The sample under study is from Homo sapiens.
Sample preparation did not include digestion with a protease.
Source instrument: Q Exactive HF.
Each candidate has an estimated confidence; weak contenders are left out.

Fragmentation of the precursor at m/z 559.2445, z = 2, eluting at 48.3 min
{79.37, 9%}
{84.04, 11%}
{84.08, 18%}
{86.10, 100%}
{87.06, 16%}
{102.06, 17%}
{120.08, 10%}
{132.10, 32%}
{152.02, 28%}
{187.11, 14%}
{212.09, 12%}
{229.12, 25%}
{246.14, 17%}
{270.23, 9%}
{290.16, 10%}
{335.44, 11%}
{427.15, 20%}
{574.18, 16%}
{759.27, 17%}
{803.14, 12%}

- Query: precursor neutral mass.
  1116.474 Da, obtained as 2 × (m/z − 1.00728).

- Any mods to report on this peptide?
  Yes, it carries cyclisation to pyroglutamate on the N-terminus and oxidation on M5.

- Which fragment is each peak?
  y1 = 132.10; y2 = 246.14; b4 = 427.15; b5 = 574.18; b7 = 759.27; y2-NH3 = 229.12; a1 = 84.04; Imm-L/I = 86.10; Imm-N = 87.06; Imm-E = 102.06

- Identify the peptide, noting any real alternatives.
  [-17.0265]-QEEGM[+15.9949]NAINL
Match probability: 99%
Lower-ranked matches: none close